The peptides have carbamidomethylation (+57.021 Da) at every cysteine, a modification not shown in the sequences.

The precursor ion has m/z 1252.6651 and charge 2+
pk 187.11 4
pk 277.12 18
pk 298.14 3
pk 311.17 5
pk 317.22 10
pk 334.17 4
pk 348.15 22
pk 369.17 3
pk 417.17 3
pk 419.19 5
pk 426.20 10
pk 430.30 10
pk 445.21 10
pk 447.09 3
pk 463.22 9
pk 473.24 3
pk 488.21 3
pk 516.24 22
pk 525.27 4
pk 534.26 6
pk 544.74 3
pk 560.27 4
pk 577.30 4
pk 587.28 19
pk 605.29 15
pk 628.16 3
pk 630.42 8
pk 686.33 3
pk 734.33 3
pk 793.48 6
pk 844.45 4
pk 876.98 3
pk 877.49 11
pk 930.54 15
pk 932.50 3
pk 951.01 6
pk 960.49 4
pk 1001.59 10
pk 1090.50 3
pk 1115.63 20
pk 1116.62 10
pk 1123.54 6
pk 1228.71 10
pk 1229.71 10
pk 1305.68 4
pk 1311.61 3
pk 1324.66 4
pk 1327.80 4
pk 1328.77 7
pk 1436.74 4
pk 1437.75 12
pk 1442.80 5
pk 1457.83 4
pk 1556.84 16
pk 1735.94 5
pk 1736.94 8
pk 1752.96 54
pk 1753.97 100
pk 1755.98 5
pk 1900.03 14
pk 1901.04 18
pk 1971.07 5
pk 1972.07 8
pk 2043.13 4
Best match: SVFEAAFPVNDVINAHYSILGLK
Confidence: high, 99%
Chemical formula: C117H178N28O33 | Monoisotopic mass: 2503.3111 Da | Precursor error: +1.8 ppm | Intensity explained: 79% | Bond coverage: 16 of 22 | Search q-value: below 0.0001 | Protein match: Dolichyl-diphosphooligosaccharide--protein glycosyltransferase subunit 2 (MEDL_56107, A0A8S3UP20) | Residues: 36-58
Fragment assignments:
b2	187.11
internal FE	277.12
internal PVN	311.17
y3	317.22
b3	334.17
internal FEA	348.15
internal FEAA	419.19
internal PVND	426.20
y4	430.30
b4-H2O	445.21
b4	463.22
b5-H2O	516.24
internal PVNDV	525.27
b5	534.26
a6	577.30
b6-H2O	587.28
b6	605.29
y6	630.42
y7	793.48
y16^2	876.98
y8	930.54
y9	1001.59
y10	1115.63
y11	1228.71
y11 M+1	1229.71
y13	1442.80
y14	1556.84
y16-NH3	1735.94
y16-NH3 M+1	1736.94
y16	1752.96
y16 M+1	1753.97
y17	1900.03
y17 M+1	1901.04
y18	1971.07
y18 M+1	1972.07

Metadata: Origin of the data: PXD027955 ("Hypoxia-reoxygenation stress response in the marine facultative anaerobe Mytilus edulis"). Derived from Mytilus edulis. Sample conditions: material: digestive gland mitochondria; extract: phosphoprotein enrichment; treatment: hypoxia-reoxygenation (10 min anoxia, 15 min reoxygenation). The protein sample was treated with trypsin for digestion. Which instrument? Q Exactive.